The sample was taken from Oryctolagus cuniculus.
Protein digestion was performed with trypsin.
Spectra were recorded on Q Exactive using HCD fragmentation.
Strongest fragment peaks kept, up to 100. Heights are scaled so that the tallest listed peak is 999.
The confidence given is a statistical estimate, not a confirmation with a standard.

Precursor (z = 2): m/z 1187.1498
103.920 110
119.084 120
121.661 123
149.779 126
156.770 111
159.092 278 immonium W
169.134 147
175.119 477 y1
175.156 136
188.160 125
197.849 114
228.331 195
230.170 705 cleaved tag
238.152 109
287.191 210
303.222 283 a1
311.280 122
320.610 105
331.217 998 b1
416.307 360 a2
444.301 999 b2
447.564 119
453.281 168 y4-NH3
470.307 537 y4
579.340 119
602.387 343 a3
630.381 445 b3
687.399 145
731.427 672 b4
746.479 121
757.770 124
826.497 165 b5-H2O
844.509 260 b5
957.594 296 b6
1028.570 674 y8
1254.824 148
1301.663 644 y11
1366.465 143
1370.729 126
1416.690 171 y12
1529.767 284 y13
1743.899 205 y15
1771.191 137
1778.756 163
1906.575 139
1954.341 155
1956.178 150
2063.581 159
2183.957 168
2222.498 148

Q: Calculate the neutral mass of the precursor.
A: M = (m/z − 1.00728) × 2 = 2372.285 Da.

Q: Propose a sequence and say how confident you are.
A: (tmt)-TLWTILDGTDQMWLPVVR (99%)

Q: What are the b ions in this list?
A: b1, b2, b3, b4, b5 and b6.

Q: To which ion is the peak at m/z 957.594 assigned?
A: m/z 957.594, ion b6, the first 6 residues (TLWTIL), charge 1+.

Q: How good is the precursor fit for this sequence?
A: The m/z should be 1187.1455 in theory, so the error is +3.6 ppm.

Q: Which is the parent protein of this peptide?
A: Phosphoglycerate mutase (PGAM2, G1U7S4), residues 66 to 83.